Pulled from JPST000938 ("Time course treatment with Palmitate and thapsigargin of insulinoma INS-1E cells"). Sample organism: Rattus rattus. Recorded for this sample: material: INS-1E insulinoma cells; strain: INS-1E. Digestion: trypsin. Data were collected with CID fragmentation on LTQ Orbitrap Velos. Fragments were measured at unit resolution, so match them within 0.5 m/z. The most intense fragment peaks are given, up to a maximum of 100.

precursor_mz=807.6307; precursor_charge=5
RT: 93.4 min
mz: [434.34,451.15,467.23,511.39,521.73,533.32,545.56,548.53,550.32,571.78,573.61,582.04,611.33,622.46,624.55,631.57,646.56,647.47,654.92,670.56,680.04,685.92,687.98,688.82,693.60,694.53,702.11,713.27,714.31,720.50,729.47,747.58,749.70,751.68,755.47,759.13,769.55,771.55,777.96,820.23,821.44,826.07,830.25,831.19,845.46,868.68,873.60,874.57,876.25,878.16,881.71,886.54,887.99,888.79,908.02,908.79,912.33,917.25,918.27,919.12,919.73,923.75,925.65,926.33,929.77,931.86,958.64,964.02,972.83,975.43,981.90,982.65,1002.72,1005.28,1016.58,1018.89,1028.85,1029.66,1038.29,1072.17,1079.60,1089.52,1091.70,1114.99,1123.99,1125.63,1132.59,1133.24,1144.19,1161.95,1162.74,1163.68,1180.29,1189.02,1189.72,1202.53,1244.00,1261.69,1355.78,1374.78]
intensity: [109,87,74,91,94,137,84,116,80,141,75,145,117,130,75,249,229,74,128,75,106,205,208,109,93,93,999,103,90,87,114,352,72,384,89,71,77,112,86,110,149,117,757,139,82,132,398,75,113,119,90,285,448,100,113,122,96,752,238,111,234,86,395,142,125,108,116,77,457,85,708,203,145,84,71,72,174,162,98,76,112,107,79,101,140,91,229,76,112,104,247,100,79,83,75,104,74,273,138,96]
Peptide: (+304.21)-EVLTGNDEVIGQVLSTLESEDVPYTAALTAVRPSR
Probability: 0.99
Runners-up: -
Modifications: an iTRAQ 8-plex tag on the N-terminus | Formula: C168[13C]7H289N46[15N]O61 | Source protein: V-type proton ATPase subunit S1 (Atp6ap1, O54715) | Residues: 188-222 | Neutral mass: 4033.117 Da | Residues the ladder does not order: G5-E8, G11-V13, L14-T16, E20-D21, P23-R35
Assignments: b(1) (434.34), b(2) (533.32), b(3) (646.56), b(3) isotope (647.47), y(13)++ (702.11), b(4) (747.58), y(14)++ (751.68), y(7)-NH3 (769.55), b(13)++ (830.25), y(16)++ (873.60), y(17)++ (917.25), y(26)+++ (925.65), y(18)-H2O++ (972.83), y(18)++ (981.90), b(7)-NH3 (1016.58), y(19)++ (1038.29), b(8) (1162.74), b(8) isotope (1163.68), y(22)++ (1189.02), b(9) (1261.69), b(10) (1374.78)